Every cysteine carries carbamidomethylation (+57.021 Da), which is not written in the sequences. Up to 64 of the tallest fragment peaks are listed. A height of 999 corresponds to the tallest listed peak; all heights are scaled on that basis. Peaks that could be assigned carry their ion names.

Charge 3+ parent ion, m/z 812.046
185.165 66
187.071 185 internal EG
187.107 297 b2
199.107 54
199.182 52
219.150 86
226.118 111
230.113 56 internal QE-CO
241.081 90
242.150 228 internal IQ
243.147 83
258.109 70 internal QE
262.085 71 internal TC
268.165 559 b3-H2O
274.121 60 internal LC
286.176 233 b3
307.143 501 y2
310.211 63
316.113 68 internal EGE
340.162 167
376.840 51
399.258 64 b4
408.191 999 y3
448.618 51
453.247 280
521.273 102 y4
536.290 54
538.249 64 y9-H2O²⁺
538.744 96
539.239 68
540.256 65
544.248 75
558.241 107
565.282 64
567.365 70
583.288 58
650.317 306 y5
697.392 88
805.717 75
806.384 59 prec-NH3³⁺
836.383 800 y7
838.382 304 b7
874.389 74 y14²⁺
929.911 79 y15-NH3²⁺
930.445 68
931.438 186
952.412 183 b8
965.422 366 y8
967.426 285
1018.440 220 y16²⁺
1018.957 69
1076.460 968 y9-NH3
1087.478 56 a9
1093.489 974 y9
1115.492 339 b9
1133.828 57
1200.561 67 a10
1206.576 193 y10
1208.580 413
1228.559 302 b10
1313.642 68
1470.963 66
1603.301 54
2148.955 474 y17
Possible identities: {"VSVLCQENYLIQEGEEITCK + a sodium ion in place of a proton (+21.982 Da) (site open)": "90%"}
Neutral mass: 2433.116 Da

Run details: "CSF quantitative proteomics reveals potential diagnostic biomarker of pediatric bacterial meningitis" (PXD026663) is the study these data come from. In terms of species, the sample is from Homo sapiens. Conditions of this sample: material: cerebrospinal fluid. Peptides were generated by digestion with trypsin. The spectra were recorded on Q Exactive. The peak lists were processed by MaxQuant, which moves fragments of known charge to their 1+ m/z.